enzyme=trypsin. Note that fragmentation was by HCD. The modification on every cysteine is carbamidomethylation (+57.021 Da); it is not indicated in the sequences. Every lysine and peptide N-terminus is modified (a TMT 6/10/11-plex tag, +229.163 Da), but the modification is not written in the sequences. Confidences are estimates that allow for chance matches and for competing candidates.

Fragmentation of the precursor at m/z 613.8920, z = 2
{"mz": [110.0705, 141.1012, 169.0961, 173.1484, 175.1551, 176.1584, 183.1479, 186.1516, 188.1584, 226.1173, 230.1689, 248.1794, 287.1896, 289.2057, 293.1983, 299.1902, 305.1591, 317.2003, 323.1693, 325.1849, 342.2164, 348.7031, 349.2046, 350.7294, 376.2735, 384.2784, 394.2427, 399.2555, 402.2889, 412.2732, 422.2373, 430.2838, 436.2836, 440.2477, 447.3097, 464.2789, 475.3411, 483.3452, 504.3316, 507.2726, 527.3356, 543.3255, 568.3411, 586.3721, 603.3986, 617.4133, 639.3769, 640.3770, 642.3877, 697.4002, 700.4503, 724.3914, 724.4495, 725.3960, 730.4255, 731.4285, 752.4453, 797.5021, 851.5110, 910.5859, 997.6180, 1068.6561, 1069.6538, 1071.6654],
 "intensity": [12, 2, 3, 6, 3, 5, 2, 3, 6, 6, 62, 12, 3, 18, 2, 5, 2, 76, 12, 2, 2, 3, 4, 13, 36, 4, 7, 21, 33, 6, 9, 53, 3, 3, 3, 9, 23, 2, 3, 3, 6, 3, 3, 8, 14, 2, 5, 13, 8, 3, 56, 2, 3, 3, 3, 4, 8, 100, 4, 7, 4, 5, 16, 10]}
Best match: SLPPQVK (near certain, 99%)
Mods: only the fixed ones; Calculated monoisotopic mass: 1225.7800 Da; Precursor error: -8.6 ppm; Matched intensity: 75%; Measured neutral mass: 1225.769 Da; Specificity: one end was not made by the enzyme; Stretches of unproven order: none
Ions assigned: 226.1173 PQ internal; 230.1689 intact tag; 289.2057 a1; 317.2003 b1; 323.1693 PPQ internal; 325.1849 PQV internal; 342.2164 y4-NH3++; 350.7294 y4++; 376.2735 y1; 399.2555 y5++; 402.2889 a2; 412.2732 b2-H2O; 422.2373 PPQV internal; 430.2838 b2; 475.3411 y2; 527.3356 b3; 586.3721 y3-NH3; 603.3986 y3; 700.4503 y4; 724.4495 a5; 752.4453 b5; 797.5021 y5; 851.5110 b6; 910.5859 y6